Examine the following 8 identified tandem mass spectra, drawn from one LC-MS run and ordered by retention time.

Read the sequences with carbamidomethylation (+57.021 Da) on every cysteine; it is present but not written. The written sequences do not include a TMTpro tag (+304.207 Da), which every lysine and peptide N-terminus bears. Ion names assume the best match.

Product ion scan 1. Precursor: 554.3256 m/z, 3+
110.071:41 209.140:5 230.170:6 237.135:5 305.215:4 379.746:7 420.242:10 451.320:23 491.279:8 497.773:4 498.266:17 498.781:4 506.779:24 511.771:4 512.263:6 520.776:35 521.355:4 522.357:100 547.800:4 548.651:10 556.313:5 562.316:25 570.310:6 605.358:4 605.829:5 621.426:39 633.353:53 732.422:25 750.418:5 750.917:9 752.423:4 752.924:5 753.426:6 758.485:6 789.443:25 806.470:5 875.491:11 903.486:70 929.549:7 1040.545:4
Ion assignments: 451.320 (y1), 522.357 (y2), 621.426 (y3), 758.485 (y4), 379.746 (y4(2+)), 929.549 (y6), 420.242 (b1), 491.279 (b2), 562.316 (b3), 633.353 (b4), 732.422 (b5), 789.443 (b6), 903.486 (b7), 1040.545 (b8), 520.776 (b8(2+)), 570.310 (b9(2+)), 605.829 (b10(2+)), 511.771 (b8-18(2+)), 512.263 (b8-17(2+)), 605.358 (a4), 875.491 (a7), 548.651 (prec-17(3+)), 209.140 (int. HV-28), 237.135 (int. HV), 110.071 (Imm-H), 305.215 (whole tag)
Possible peptides:
1) DAAAVGNHVAK: 99%
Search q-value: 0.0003
Species: Mus musculus
Precursor neutral mass: 1659.955 Da

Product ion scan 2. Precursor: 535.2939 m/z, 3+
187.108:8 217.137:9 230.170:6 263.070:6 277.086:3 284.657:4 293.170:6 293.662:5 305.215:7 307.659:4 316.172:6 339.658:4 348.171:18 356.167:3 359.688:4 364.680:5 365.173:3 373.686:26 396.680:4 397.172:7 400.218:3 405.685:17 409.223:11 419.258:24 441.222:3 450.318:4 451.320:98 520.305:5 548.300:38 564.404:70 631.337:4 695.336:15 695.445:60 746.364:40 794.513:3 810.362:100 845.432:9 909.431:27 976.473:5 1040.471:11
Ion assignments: 451.320 (y1), 564.404 (y2), 695.445 (y3), 794.513 (y4), 419.258 (b1), 548.300 (b2), 695.336 (b3), 810.362 (b4), 909.431 (b5), 1040.471 (b6), 631.337 (b3-64), 746.364 (b4-64), 845.432 (b5-64), 976.473 (b6-64), 520.305 (a2), 263.070 (int. M(ox)D), 277.086 (int. EM(ox)), 305.215 (whole tag)
Possible peptides:
1) NEM(ox)DVMIK: 99%
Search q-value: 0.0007
Species: Mus musculus
Precursor neutral mass: 1602.860 Da

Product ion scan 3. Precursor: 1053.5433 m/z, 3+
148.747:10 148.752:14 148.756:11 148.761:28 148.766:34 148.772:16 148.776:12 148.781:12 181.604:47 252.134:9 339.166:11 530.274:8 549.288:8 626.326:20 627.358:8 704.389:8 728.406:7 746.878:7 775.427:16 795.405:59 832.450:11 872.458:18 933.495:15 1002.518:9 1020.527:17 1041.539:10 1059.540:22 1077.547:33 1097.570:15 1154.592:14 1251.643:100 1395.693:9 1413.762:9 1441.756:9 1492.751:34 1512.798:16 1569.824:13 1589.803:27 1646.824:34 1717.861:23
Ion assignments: 627.358 (y6), 728.406 (y7), 872.458 (y9), 1097.570 (y11), 549.288 (y11(2+)), 1154.592 (y12), 1251.643 (y13), 626.326 (y13(2+)), 1395.693 (y15), 1492.751 (y16), 746.878 (y16(2+)), 1589.803 (y17), 795.405 (y17(2+)), 1646.824 (y18), 1717.861 (y19), 1041.539 (y23(2+)), 704.389 (b5), 775.427 (b6), 832.450 (b7), 933.495 (b8), 1020.527 (b9), 1077.547 (b10), 1441.756 (b14), 1512.798 (b15), 1569.824 (b16), 1002.518 (b9-18), 1059.540 (b10-18), 1413.762 (a14), 252.134 (int. GPP), 339.166 (int. SGPP)
Possible peptides:
1) GPTGSAGTSGPPGLAGPPGSPGPQGSTGPQGIR: 99%
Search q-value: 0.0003
Species: Mus musculus
Precursor neutral mass: 3157.608 Da

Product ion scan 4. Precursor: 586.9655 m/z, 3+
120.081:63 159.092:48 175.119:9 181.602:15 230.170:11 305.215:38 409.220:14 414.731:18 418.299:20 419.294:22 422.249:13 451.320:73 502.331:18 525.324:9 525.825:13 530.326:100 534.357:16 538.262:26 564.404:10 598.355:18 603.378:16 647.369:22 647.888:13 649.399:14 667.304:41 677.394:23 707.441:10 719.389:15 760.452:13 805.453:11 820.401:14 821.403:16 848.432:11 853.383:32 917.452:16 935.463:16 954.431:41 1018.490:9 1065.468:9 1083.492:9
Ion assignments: 175.119 (y1), 409.220 (y3), 538.262 (y4), 667.304 (y5), 853.383 (y6), 954.431 (y7), 530.326 (b2), 677.394 (b3), 805.453 (b4), 1065.468 (y8-17), 502.331 (a2), 649.399 (a3), 120.081 (Imm-F), 159.092 (Imm-W), 305.215 (whole tag)
Possible peptides:
1) PQFQTWEEFSR: 99%
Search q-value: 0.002
Species: Mus musculus
Precursor neutral mass: 1757.875 Da

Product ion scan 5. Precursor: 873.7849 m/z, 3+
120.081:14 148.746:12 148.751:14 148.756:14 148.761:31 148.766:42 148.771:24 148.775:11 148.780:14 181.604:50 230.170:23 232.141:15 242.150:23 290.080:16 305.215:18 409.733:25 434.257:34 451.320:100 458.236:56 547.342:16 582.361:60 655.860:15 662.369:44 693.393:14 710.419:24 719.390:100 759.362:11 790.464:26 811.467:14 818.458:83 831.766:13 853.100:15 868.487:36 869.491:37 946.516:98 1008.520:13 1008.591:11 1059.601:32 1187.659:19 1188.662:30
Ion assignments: 451.320 (y1), 582.361 (y2), 710.419 (y3), 811.467 (y4), 868.487 (y5), 434.257 (b1), 547.342 (b2), 662.369 (b3), 719.390 (b4), 818.458 (b5), 946.516 (b6), 1059.601 (b7), 1187.659 (b8), 693.393 (y3-17), 790.464 (a5), 242.150 (int. QL), 290.080 (int. CE), 120.081 (Imm-F), 305.215 (whole tag), 869.491 (y5 13C)
Possible peptides:
1) ELDGVQLQFCEQGTQMK: 99%
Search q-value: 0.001
Species: Mus musculus
Precursor neutral mass: 2618.333 Da

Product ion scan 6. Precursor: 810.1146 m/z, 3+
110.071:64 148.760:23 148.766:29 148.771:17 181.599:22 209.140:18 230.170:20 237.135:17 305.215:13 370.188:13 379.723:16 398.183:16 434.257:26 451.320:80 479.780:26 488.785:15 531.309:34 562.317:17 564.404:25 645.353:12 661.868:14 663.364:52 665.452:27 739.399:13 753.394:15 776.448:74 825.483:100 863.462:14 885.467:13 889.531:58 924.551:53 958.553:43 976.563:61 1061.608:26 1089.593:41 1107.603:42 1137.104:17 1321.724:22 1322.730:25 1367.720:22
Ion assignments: 451.320 (y1), 564.404 (y2), 665.452 (y3), 825.483 (y4), 924.551 (y5), 1061.608 (y6), 531.309 (y6(2+)), 1321.724 (y8), 434.257 (b1), 562.317 (b2), 663.364 (b3), 776.448 (b4), 889.531 (b5), 976.563 (b6), 1107.603 (b7), 1367.720 (b9), 645.353 (b3-18), 958.553 (b6-18), 1089.593 (b7-18), 209.140 (int. HV-28), 237.135 (int. HV), 398.183 (int. PYH), 110.071 (Imm-H), 305.215 (whole tag), 1322.730 (y8 13C)
Possible peptides:
1) EQTLISMPYHVCTLK: 99%
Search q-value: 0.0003
Species: Mus musculus
Precursor neutral mass: 2427.322 Da

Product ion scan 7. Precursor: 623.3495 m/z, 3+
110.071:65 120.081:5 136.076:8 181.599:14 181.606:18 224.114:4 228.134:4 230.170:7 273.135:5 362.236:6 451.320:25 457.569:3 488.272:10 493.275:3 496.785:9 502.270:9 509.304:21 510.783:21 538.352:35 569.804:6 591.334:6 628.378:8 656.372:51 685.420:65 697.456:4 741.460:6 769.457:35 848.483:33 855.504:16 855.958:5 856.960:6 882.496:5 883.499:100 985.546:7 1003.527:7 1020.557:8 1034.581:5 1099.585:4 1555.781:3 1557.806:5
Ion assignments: 451.320 (y1), 538.352 (y2), 685.420 (y3), 848.483 (y4), 985.546 (y5), 493.275 (y5(2+)), 1099.585 (y6), 362.236 (b1), 509.304 (b2), 656.372 (b3), 769.457 (b4), 883.499 (b5), 1020.557 (b6), 510.783 (b6(2+)), 1003.527 (b6-17), 502.270 (b6-17(2+)), 628.378 (a3), 741.460 (a4), 855.504 (a5), 228.134 (int. LN), 110.071 (Imm-H), 120.081 (Imm-F), 136.076 (Imm-Y)
Possible peptides:
1) GFFLNHYFSK: 99%
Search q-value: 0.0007
Species: Mus musculus
Precursor neutral mass: 1867.027 Da

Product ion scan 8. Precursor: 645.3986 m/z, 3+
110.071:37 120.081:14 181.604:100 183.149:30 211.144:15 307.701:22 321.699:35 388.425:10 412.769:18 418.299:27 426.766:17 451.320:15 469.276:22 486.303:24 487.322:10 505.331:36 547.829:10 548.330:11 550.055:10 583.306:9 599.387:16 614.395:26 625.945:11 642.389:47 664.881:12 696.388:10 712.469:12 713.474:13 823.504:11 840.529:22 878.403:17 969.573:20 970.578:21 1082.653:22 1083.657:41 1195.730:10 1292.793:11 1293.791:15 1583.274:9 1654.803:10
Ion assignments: 486.303 (y4), 599.387 (y5), 712.469 (y6), 840.529 (y7), 969.573 (y8), 1082.653 (y9), 1195.730 (y10), 1292.793 (y11), 418.299 (b1), 505.331 (b2), 642.389 (b3), 321.699 (b3(2+)), 426.766 (b5(2+)), 547.829 (b7(2+)), 469.276 (y4-17), 823.504 (y7-17), 487.322 (b2-18), 614.395 (a3), 183.149 (int. PL-28), 211.144 (int. PL), 110.071 (Imm-H), 548.330 (b7(2+) 13C), 970.578 (y8 13C), 1293.791 (y11 13C)
Possible peptides:
1) LSHPLLEQLLPTLR: 99%
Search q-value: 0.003
Species: Mus musculus
Precursor neutral mass: 1933.174 Da

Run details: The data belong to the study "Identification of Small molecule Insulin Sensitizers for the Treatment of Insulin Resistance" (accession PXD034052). The material is from Mus musculus. Reduction, alkylation, SP3 cleanup, trypsin/Lys-C digestion, TMTpro-16plex labelling, pooling, basic pH reverse-phase fractionation (24 fractions, 12 analysed), stage-tip desalting, LC-MS/MS on Orbitrap Eclipse. The sample: multiplex: pooled TMTpro-16plex channels of mixed experimental conditions. The peptides come from proteins digested with trypsin. Instrument: Orbitrap Eclipse (fragmentation by HCD).